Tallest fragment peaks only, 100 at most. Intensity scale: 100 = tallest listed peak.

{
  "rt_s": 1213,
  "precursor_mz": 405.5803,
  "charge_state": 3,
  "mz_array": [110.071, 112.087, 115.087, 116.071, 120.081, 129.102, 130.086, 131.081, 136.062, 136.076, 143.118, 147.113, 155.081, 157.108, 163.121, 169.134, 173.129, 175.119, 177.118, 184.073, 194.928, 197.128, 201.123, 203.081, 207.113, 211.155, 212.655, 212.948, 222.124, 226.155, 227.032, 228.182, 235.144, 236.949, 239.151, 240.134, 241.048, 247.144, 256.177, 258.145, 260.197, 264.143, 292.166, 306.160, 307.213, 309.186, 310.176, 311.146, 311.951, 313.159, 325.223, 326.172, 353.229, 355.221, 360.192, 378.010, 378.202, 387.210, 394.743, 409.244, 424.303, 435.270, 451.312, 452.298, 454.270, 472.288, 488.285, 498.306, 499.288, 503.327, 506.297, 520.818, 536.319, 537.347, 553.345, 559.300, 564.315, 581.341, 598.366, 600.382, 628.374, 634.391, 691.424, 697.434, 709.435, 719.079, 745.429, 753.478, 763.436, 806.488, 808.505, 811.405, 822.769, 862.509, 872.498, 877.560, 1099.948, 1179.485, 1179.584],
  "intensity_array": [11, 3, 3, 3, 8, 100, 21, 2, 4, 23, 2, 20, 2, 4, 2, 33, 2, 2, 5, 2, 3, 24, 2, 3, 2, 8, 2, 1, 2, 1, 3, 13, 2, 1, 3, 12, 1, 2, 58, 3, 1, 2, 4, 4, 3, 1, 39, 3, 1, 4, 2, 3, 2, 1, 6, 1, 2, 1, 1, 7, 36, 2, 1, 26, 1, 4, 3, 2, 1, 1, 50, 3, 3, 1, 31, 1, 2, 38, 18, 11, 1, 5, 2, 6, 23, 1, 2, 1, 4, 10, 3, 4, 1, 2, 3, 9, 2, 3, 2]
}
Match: RVPVEKPVYK
Confidence in the match: 0.99
Mass error: +0.6 ppm | From protein: DNA topoisomerase I, mitochondrial (TOP1MT, Q969P6) | Position in protein: 376-385 | Protein's organism: Homo sapiens | Neutral mass: 1213.719 Da
Ion assignments:
| m/z | ion |
|---|---|
| 112.087 | imm(R-NH3) |
| 120.081 | b2-NH3²⁺ |
| 129.102 | y1-H2O |
| 130.086 | y1-NH3 |
| 136.076 | imm(Y) |
| 147.113 | y1 |
| 169.134 | int VP-CO |
| 177.118 | b3²⁺ |
| 197.128 | int VP |
| 226.155 | int KP |
| 228.182 | a2 |
| 239.151 | b2-NH3 |
| 240.134 | int EK-H2O |
| 256.177 | b2 |
| 258.145 | int EK |
| 292.166 | y2-H2O |
| 309.186 | y5-NH3²⁺ |
| 310.176 | y2 |
| 325.223 | int KPV |
| 326.172 | int PVE |
| 353.229 | b3 |
| 355.221 | b6²⁺ |
| 360.192 | int PVY |
| 394.743 | b7-H2O²⁺ |
| 409.244 | y3 |
| 424.303 | a4 |
| 435.270 | b4-NH3 |
| 452.298 | b4 |
| 454.270 | int PVEK |
| 488.285 | y4-H2O |
| 506.297 | y4 |
| 553.345 | a5 |
| 564.315 | b5-NH3 |
| 581.341 | b5 |
| 634.391 | y5 |
| 691.424 | b6-H2O |
| 709.435 | b6 |
| 745.429 | y6-H2O |
| 763.436 | y6 |
| 806.488 | b7 |
| 862.509 | y7 |

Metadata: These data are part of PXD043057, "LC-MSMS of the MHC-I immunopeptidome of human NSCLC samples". The origin of the sample is Homo sapiens. Recorded for this sample: material: lung tumor tissue; clinical group: non-small cell lung carcinoma; extract: MHC class I immunoprecipitation (W6/32), eluted peptides. These are peptides measured without any protease digest. The experiment used orbitrap as its mass spectrometer.